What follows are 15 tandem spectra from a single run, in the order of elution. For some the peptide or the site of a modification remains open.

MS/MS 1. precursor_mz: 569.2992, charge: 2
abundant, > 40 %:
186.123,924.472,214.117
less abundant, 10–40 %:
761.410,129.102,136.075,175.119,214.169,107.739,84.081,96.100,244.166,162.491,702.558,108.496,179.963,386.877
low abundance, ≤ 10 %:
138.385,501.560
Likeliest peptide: NVYTEEVKR - 90%
Protein: J domain-containing protein (ASPBRDRAFT_36090, A0A1L9UZ19)
Order not shown by the fragments: N1-V2, T4-K8
Interpreted peaks: 175.119 -> y1 | 761.410 -> y6 | 924.472 -> y7 | 214.117 -> b2 | 186.123 -> a2 | 84.081 -> Imm-K-17 | 136.075 -> Imm-Y

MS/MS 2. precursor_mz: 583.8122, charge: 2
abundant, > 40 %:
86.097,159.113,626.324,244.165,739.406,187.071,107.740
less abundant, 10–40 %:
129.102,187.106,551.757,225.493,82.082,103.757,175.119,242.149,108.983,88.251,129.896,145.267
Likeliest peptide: DALQITSGHPK - 90%
Protein: CENP-V/GFA domain-containing protein (ASPBRDRAFT_116208, A0A1L9UY48)
Order not shown by the fragments: D1-A2, L3-Q4, T6-H9, P10-K11
Interpreted peaks: 244.165 -> y2 | 626.324 -> y6 | 739.406 -> y7 | 187.071 -> b2 | 129.102 -> y1-18 | 86.097 -> Imm-L/I

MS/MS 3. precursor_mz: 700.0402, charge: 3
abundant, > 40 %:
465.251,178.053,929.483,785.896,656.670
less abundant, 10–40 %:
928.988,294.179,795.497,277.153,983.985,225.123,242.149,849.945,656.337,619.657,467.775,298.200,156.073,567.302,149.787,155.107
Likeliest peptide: IQGTKGEIQVDGPAFRPER - 60%
Interpreted peaks: 929.483 -> y8 | 465.251 -> y8^2 | 785.896 -> y14^2 | 849.945 -> y15^2 | 928.988 -> y17^2 | 619.657 -> y17^3 | 242.149 -> b2 | 225.123 -> b2-17

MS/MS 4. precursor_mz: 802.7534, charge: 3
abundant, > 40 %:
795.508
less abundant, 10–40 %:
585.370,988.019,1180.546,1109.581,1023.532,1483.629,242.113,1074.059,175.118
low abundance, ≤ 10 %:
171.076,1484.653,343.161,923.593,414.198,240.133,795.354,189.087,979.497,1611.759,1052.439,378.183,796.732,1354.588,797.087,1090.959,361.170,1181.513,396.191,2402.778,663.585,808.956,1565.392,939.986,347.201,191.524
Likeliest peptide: STATAPGRYTC(cam)STEKPIPVTIR - 90%
Protein: Peptidase metallopeptidase domain-containing protein (ASPBRDRAFT_36076, A0A1L9UZ32)
Order not shown by the fragments: S1-T2, P6-T13, P16-I17, P18-I21
Interpreted peaks: 175.118 -> y1 | 585.370 -> y5 | 795.508 -> y7 | 923.593 -> y8 | 988.019 -> y17^2 | 1023.532 -> y18^2 | 1074.059 -> y19^2 | 1109.581 -> y20^2 | 189.087 -> b2 | 361.170 -> b4 | 1354.588 -> b13 | 1483.629 -> b14 | 1611.759 -> b15 | 979.497 -> y17-17^2 | 171.076 -> b2-18 | 242.113 -> b3-18 | 343.161 -> b4-18 | 414.198 -> b5-18 | 796.732 -> precursor-18^3 | 797.087 -> precursor-17^3

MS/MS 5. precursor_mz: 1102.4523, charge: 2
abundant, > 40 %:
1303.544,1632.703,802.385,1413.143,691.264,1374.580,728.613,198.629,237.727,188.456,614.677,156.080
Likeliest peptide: AEGDAQEEAGEDEAPEWSQR - 60%
Interpreted peaks: 802.385 -> y6 | 1303.544 -> y11 | 1374.580 -> y12 | 1632.703 -> y14

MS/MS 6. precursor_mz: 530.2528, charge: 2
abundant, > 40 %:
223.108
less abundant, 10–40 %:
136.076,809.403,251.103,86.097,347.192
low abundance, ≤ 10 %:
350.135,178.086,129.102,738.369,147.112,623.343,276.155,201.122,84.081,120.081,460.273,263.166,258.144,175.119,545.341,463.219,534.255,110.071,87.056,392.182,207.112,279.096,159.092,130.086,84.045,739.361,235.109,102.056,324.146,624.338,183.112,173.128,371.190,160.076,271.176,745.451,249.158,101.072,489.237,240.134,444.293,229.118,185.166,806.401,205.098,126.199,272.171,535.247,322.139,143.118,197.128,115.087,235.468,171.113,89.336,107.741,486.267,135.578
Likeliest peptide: SYADYLAEK - 99%
Protein: Hyaluronan/mRNA-binding protein domain-containing protein (ASPBRDRAFT_51804, A0A1L9UWQ5)
Order not shown by the fragments: S1-Y2
Interpreted peaks: 147.112 -> y1 | 276.155 -> y2 | 347.192 -> y3 | 460.273 -> y4 | 623.343 -> y5 | 738.369 -> y6 | 809.403 -> y7 | 251.103 -> b2 | 322.139 -> b3 | 129.102 -> y1-18 | 130.086 -> y1-17 | 258.144 -> y2-18 | 223.108 -> a2 | 207.112 -> internal-YA-28 | 235.109 -> internal-YA | 279.096 -> internal-DY | 350.135 -> internal-YAD | 392.182 -> internal-DYL | 463.219 -> internal-ADYL | 84.045 -> Imm-E-18 | 84.081 -> Imm-K-17 | 86.097 -> Imm-L/I | 102.056 -> Imm-E | 136.076 -> Imm-Y
Likely co-fragmented peptide: AAKDVQVETVTGVLR (3+), giving 175.119 -> y1 | 271.176 -> b3 | 444.293 -> y4 | 545.341 -> y5 | 745.451 -> y7

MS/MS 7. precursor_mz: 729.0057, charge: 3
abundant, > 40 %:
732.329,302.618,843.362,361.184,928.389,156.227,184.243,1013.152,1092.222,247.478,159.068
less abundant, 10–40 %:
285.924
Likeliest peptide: ELQPSEEDVNAIQGAGADEGR - 60%
Interpreted peaks: 361.184 -> y3 | 732.329 -> y8 | 928.389 -> b8 | 843.362 -> y9-17

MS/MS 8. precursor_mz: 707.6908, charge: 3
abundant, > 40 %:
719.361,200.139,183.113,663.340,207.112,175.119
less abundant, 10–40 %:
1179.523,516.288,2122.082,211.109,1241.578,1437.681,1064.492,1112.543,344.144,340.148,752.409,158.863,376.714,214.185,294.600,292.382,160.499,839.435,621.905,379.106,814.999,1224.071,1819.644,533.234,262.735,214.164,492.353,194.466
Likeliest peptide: QVEVDLPVESDASHVANVGR - 90%
Protein: F-actin-capping protein subunit beta (ASPBRDRAFT_193635, A0A1L9UTT7)
Order not shown by the fragments: Q1-L6, P7-V8, S10-A12, H14-V15, A16-G19
Interpreted peaks: 175.119 -> y1 | 516.288 -> y5 | 752.409 -> y7 | 376.714 -> y7^2 | 839.435 -> y8 | 1112.543 -> y11 | 1241.578 -> y12 | 1437.681 -> y14 | 719.361 -> y14^2 | 211.109 -> b2-17 | 340.148 -> b3-17 | 200.139 -> a2 | 344.144 -> internal-EVD

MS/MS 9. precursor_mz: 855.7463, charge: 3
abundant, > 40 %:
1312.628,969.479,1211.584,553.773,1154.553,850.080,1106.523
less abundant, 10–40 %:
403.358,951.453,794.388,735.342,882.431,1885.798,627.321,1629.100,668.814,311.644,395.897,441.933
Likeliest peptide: RTSGIFGYSHFTGGFAGGQAEYVR - 90%
Protein: Alcohol dehydrogenase-like N-terminal domain-containing protein (ASPBRDRAFT_45633, A0A1L9UCB3)
Order not shown by the fragments: R1-Y8, G14-R24
Interpreted peaks: 1154.553 -> y11 | 1211.584 -> y12 | 1312.628 -> y13 | 882.431 -> b8 | 969.479 -> b9 | 1106.523 -> b10 | 553.773 -> b10^2 | 951.453 -> b9-18 | 668.814 -> b12-18^2 | 850.080 -> precursor-17^3

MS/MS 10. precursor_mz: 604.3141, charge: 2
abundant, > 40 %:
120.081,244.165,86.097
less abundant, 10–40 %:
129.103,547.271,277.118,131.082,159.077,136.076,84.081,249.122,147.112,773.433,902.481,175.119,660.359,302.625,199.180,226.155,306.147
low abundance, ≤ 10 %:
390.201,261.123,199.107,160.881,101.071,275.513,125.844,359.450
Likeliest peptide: SAFELITSDPK - 99%
Protein: Succinate--CoA ligase [ADP-forming] subunit beta, mitochondrial (ASPBRDRAFT_165149, A0A1L9UZ11)
Order not shown by the fragments: S1-A2, T7-D9
Interpreted peaks: 147.112 -> y1 | 244.165 -> y2 | 547.271 -> y5 | 660.359 -> y6 | 773.433 -> y7 | 902.481 -> y8 | 159.077 -> b2 | 306.147 -> b3 | 129.103 -> y1-18 | 226.155 -> y2-18 | 131.082 -> a2 | 249.122 -> internal-FE-28 | 277.118 -> internal-FE | 390.201 -> internal-FEL | 84.081 -> Imm-K-17 | 86.097 -> Imm-L/I | 120.081 -> Imm-F

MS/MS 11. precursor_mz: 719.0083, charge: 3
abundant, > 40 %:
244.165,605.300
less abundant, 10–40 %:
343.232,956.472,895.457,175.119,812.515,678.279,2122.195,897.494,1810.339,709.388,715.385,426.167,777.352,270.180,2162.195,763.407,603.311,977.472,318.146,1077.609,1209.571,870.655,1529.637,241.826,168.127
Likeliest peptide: VHDHLLLEEEYVENMER - 90%
Protein: 26S proteasome regulatory subunit 4 homolog (ASPBRDRAFT_57964, A0A1L9UAB2)
Order not shown by the fragments: V1-L6, L7-Y11, E13-E16
Interpreted peaks: 175.119 -> y1 | 678.279 -> y5 | 777.352 -> y6 | 715.385 -> b6

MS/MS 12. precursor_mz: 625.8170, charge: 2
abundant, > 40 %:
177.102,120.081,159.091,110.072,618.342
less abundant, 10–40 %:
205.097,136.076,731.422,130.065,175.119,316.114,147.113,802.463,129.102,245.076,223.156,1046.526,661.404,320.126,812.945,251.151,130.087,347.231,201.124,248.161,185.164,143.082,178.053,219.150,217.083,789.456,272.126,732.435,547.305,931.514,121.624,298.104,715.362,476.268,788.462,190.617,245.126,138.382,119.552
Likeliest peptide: GFDEAIAAEVTK - 99%
Protein: fumarate hydratase (ASPBRDRAFT_129876, A0A1L9UEA4)
Order not shown by the fragments: G1-F2
Interpreted peaks: 147.113 -> y1 | 248.161 -> y2 | 347.231 -> y3 | 476.268 -> y4 | 547.305 -> y5 | 618.342 -> y6 | 731.422 -> y7 | 802.463 -> y8 | 931.514 -> y9 | 1046.526 -> y10 | 205.097 -> b2 | 320.126 -> b3 | 129.102 -> y1-18 | 130.087 -> y1-17 | 177.102 -> a2 | 143.082 -> internal-AA | 201.124 -> internal-VT | 217.083 -> internal-DE-28 | 245.076 -> internal-DE | 272.126 -> internal-AAE | 298.104 -> internal-DEA-18 | 316.114 -> internal-DEA | 120.081 -> Imm-F

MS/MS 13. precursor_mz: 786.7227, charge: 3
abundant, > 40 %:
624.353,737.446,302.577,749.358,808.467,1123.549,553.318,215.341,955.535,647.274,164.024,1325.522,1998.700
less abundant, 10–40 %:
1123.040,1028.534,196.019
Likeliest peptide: LPADRDSEQFDEFALAHQLR - 90%
Protein: Glutamate decarboxylase (ASPBRDRAFT_121266, A0A1L9UNV4)
Order not shown by the fragments: P2-R5, D6-E12, A16-R20
Interpreted peaks: 624.353 -> y5 | 737.446 -> y6 | 808.467 -> y7 | 955.535 -> y8 | 1123.040 -> y19^2 | 553.318 -> b5 | 1123.549 -> y19^2+i

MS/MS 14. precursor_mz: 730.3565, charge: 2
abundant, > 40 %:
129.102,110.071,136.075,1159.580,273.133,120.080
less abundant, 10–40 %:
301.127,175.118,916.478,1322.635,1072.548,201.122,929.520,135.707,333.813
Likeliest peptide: HYSNFLTFFQR - 90%
Protein: HypA-like protein (ASPBRDRAFT_45694, A0A1L9UCH5)
Order not shown by the fragments: N4-Q10
Interpreted peaks: 175.118 -> y1 | 1072.548 -> y8 | 1159.580 -> y9 | 1322.635 -> y10 | 301.127 -> b2 | 273.133 -> a2 | 110.071 -> Imm-H | 120.080 -> Imm-F | 136.075 -> Imm-Y

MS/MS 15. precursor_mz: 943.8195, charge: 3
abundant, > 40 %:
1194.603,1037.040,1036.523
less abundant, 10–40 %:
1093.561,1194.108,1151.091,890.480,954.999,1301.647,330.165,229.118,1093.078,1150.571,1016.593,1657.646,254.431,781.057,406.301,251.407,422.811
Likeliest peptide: LDTLSDLYETVTITQAVIFC(cam)NTRR - 90%
Protein: RNA helicase (ASPBRDRAFT_378472, A0A1L9UVV3)
Order not shown by the fragments: L1-D2, T10-R24
Interpreted peaks: 890.480 -> y15^2 | 954.999 -> y16^2 | 1036.523 -> y17^2 | 1093.078 -> y18^2 | 1150.571 -> y19^2 | 1194.108 -> y20^2 | 229.118 -> b2 | 330.165 -> b3

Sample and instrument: The sample originates from Aspergillus brasiliensis CBS 101740. Experimental condition: strain: CBS 101740; material: conidia; treatment: pulsed light; dose: 1.24 J/cm2. Proteins were digested with trypsin. Spectra were acquired on Q Exactive HF.